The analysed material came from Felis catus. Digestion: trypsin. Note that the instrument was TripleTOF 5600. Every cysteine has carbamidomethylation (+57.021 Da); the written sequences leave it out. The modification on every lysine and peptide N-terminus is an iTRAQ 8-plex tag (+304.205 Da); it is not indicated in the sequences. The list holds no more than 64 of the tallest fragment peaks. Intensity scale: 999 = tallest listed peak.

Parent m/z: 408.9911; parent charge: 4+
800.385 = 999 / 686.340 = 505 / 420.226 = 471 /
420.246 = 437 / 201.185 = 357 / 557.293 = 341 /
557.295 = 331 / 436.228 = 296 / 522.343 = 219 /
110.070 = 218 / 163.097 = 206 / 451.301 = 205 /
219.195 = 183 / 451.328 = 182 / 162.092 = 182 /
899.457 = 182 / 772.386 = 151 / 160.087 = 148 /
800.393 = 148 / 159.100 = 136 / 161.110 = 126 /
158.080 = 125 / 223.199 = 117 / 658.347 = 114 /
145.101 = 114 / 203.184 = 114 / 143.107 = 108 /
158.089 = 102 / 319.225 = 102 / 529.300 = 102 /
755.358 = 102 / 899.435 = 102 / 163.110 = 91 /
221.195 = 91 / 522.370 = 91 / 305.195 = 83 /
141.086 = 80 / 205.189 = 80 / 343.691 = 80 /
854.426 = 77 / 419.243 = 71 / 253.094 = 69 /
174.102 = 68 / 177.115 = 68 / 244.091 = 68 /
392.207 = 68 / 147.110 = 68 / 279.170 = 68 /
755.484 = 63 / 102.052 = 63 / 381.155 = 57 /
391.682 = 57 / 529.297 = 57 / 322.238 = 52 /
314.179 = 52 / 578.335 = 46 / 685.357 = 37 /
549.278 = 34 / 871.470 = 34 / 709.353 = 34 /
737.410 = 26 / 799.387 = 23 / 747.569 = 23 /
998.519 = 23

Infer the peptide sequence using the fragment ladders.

Converting the precursor at m/z 408.9911 (4+) to neutral mass gives 1631.935 Da.

b series, reading in from the N-terminus, initial value a proton (1.007):
b1 420.246: +419.239 = D with the terminal +304.21
b2 557.295: +137.049 = H
b3 686.340: +129.045 = E
b4 800.385: +114.045 = N
b5 899.457: +99.072 = V
b6 998.519: +99.062 = V
Whole peptide (MH+, less water) minus the last b ion: 616.41 = residues left unassigned

Reading, N- to C-terminus: DHENVV[616.41] (unresolved stretches are given as masses).

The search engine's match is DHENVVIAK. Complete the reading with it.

616.41 = IAK[iTRAQ8plex] (calculated 616.422)
The whole peptide comes to 1631.946 Da, against 1631.935 measured.

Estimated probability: 0.95
Fragment annotation: b4 at 800.385 | b3 at 686.340 | b1 at 420.246 | b2 at 557.295 | imm H at 110.070 | b5 at 899.457 | a4 at 772.386 | a3 at 658.347 | a2 at 529.300 | b6 at 998.519